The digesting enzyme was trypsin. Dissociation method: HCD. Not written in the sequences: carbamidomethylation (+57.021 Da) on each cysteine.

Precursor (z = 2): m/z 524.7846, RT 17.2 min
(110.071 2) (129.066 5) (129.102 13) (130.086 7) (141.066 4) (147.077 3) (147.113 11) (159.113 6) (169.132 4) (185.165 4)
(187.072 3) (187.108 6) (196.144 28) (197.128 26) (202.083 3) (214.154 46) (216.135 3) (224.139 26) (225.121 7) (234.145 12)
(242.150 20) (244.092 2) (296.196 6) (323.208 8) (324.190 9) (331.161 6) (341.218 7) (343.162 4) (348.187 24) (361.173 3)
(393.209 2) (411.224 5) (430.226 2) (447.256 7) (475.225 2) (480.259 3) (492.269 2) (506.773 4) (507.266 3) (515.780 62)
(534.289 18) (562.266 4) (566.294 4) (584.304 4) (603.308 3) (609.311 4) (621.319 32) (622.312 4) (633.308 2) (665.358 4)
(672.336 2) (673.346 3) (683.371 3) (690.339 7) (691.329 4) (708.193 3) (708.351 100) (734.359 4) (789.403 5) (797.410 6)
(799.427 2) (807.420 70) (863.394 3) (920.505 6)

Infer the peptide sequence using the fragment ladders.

The precursor is at m/z 524.7846, its charge is 2+, and its neutral mass is 1047.555 Da.

Starting from water plus a proton (19.018), the y series reads from the C-terminus:
y1 147.113: +128.095 = K
y2 234.145: +87.032 = S
y3 348.187: +114.042 = N
y4 447.256: +99.069 = V
y5 534.289: +87.033 = S
y6 621.319: +87.030 = S
y7 708.351: +87.032 = S
y8 807.420: +99.069 = V
y9 920.505: +113.085 = L/I
Taking the last y ion from MH+ leaves 128.06 = Q

For the b series, read from the N-terminus and start from a proton (1.007):
b2 242.150: +241.143 = a gap consistent with L/I + Q
b3 341.218: +99.068 = V

Matched peptide: QLVSSSVNSK. Calculated mass: 1047.556 Da. The steps do not tell L from I, so the letters chosen there are not shown by the ladders.

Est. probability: 0.99
Peak assignments: y7 at 708.351, y8 at 807.420, parent-18^2 at 515.780, a2 at 214.154, y6 at 621.319, b2-18 at 224.139, y3 at 348.187, b2 at 242.150, y5 at 534.289, y1-18 at 129.102, y2 at 234.145, y1 at 147.113, b3-17 at 324.190, b3-18 at 323.208, b2-17 at 225.121, y7-18 at 690.339, y4 at 447.256, b3 at 341.218, y1-17 at 130.086, b8-18 at 797.410, int VS at 187.108, y3-17 at 331.161, y9 at 920.505, int VS-28 at 159.113, b4-17 at 411.224, y8-18 at 789.403, y7-17 at 691.329, b6-18 at 584.304, b7-18 at 683.371, int VSSS at 361.173, y2-18 at 216.135, y6-18 at 603.308, int NS at 202.083, y4-17 at 430.226